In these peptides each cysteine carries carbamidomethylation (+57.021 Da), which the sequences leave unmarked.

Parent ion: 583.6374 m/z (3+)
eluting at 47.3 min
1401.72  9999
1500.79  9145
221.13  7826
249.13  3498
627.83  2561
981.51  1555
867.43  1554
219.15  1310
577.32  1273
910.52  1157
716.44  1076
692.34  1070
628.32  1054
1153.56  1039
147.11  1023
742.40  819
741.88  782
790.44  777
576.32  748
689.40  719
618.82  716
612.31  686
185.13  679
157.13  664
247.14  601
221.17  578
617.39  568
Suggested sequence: TFVFTNEGHTLGNALK, probability 0.90
PTMs: none; Error: +0.6 ppm; Explained intensity: 77%; Bonds covered: 6 of 15; Measured neutral mass: 1747.890 Da; Order not shown by the fragments: T1-F2, T5-E7, G8-H9, T10-L15
Annotation:
1401.72  9999 <y13>
1500.79  9145 <y14>
221.13  7826 <a2>
249.13  3498 <b2>
627.83  2561 <y12 2+>
981.51  1555 <?>
867.43  1554 <?>
219.15  1310 <int(FV-CO)>
577.32  1273 <?>
910.52  1157 <y9>
716.44  1076 <y7>
692.34  1070 <b6-H2O>
628.32  1054 <?>
1153.56  1039 <?>
147.11  1023 <y1>
742.40  819 <?>
741.88  782 <?>
790.44  777 <?>
576.32  748 <?>
689.40  719 <?>
618.82  716 <y12-H2O 2+>
612.31  686 <?>
185.13  679 <int(AL)>
157.13  664 <int(AL-CO)>
247.14  601 <int(FV)>
221.17  578 <?>
617.39  568 <?>

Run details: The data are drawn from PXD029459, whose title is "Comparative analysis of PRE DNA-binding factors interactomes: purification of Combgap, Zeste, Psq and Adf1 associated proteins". Sample organism: Drosophila melanogaster. S2 nuclear extract immunoprecipitated with antibody-coupled protein A Sepharose, SDS elution, TCA precipitation, SDC reduction/alkylation, trypsin digestion, SDB-RPS StageTip cleanup; nanoLC C18 reverse phase, Orbitrap Fusion Lumos, DDA with HCD. Sample conditions: strain: S2 cells; material: nuclear extract; extract: immunoprecipitation eluate. The digestion used trypsin. Instrument = Orbitrap Fusion Lumos.